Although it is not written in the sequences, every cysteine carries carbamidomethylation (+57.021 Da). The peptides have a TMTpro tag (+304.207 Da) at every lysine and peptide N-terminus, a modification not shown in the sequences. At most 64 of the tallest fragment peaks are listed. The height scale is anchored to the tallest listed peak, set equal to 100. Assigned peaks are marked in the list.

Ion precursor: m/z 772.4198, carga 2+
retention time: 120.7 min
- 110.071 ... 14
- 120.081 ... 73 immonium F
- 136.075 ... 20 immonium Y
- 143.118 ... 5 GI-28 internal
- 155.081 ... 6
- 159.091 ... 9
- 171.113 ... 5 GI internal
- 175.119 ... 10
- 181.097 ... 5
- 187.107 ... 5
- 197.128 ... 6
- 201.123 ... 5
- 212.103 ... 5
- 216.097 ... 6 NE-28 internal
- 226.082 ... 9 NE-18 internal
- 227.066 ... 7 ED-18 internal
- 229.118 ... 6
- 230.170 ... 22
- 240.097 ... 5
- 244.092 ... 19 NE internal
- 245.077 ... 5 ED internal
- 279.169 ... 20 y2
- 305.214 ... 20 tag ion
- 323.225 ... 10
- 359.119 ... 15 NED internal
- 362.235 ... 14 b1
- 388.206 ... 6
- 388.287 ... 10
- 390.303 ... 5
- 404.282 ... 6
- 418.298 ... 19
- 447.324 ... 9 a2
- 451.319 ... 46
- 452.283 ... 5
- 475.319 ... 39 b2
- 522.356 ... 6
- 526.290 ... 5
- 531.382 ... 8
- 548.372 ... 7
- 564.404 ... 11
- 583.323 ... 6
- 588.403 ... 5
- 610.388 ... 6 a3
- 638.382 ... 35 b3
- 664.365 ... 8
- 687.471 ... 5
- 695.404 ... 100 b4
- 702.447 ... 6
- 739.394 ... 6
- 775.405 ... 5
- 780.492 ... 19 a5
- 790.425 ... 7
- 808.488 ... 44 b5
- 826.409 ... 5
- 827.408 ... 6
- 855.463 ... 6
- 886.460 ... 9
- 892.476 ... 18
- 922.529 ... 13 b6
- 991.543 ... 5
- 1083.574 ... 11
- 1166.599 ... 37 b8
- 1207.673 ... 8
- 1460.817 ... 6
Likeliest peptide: GLYGINEDVFL
Reliability: near certain
Mods: only the fixed ones
Molecular formula: C66[13C]7H111N13[15N]2O21
Theoretical neutral mass: 1542.8254 Da
Precursor mass error: -0.3 ppm
Intensity explained: 59%
Cleavages seen: 8 of 10
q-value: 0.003
Taxon: Mus musculus
Measured neutral mass: 1542.825 Da

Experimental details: The material is from Mus musculus. Sample details: material: chondrocytes; extract: total protein (unenriched); fraction: 02. The protease here was trypsin. The measurements were made on Orbitrap Fusion Lumos.